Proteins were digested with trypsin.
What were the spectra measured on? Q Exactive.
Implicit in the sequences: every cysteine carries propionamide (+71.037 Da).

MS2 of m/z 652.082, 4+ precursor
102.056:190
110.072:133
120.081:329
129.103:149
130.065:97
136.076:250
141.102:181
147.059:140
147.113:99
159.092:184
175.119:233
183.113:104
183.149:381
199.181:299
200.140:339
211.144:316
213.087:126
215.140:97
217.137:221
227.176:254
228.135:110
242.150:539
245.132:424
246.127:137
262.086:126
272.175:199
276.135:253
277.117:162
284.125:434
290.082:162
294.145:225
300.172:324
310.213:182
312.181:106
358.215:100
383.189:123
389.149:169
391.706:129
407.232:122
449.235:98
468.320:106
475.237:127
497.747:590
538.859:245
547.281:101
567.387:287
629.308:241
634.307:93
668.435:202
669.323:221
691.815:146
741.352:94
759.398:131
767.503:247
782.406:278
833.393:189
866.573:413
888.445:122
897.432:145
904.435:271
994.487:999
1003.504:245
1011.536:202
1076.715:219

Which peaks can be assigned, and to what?
175.119,y1
312.181,y2
449.235,y3
669.323,y5
782.406,y6
391.706,y6 2+
897.432,y7
994.487,y8
497.747,y8 2+
547.281,y9 2+
634.307,y10 2+
691.815,y11 2+
741.352,y12 2+
227.176,b2
468.320,b4
1011.536,b9
383.189,y6-NH3 2+
199.181,a2
389.149,int. VDC
102.056,imm. E
110.072,imm. H
136.076,imm. Y

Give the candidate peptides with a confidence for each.
  IILQLDGEEIVDCVPDIGYHHR	0.99

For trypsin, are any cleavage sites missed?
There are none.

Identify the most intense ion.
Assignment for m/z 994.487: y8, i.e. the last 8 residues (PDIGYHHR), charge 1+.

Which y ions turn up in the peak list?
y1, y2, y3, y5, y6, y7, y8, y9, y10, y11 and y12.

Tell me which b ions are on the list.
b2, b4 and b9.